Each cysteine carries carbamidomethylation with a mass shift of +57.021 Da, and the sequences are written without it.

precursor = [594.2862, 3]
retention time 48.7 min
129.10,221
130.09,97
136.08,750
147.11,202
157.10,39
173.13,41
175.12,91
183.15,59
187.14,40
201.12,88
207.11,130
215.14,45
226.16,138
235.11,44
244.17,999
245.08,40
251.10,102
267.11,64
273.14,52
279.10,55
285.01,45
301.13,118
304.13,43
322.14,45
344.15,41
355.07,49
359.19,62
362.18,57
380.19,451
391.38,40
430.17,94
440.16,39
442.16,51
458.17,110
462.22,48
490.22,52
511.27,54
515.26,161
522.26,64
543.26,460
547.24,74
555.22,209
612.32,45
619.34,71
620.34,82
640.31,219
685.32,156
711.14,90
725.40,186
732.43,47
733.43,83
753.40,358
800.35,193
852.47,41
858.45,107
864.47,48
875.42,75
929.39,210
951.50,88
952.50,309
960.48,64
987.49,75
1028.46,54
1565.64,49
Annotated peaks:
* 129.10 = y1-H2O
* 130.09 = y1-NH3
* 136.08 = imm Y
* 147.11 = y1
* 215.14 = a2
* 226.16 = y2-H2O
* 244.17 = y2
* 245.08 = int ED
* 251.10 = int DY-CO
* 267.11 = int EH
* 273.14 = int HY-CO
* 279.10 = int DY
* 301.13 = int HY
* 344.15 = int VED
* 359.19 = y3
* 362.18 = b3-H2O
* 380.19 = b3
* 430.17 = int EHY
* 442.16 = int DYY
* 511.27 = int HYPI
* 515.26 = a4
* 522.26 = y4
* 543.26 = b4
* 612.32 = a5
* 640.31 = b5
* 685.32 = y5
* 725.40 = a6
* 753.40 = b6
* 800.35 = y6
* 852.47 = b7
* 929.39 = y7
* 1028.46 = y8
Matches:
  IEHYPIVEDYYDPK - 99%
Mods: none
Molecular formula: C84H117N17O26
Calculated mass: 1779.8356 Da
Intensity explained: 70%
Cleavages seen: 11 of 13
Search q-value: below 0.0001
Neutral mass: 1779.837 Da
Order not fixed by the main ion series: I1-H3

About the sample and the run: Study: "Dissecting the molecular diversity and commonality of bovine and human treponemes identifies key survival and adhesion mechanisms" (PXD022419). Conditions of this sample: organism: Treponema phagedenis; material: cell pellet. The protease here was trypsin. Instrument: Q Exactive.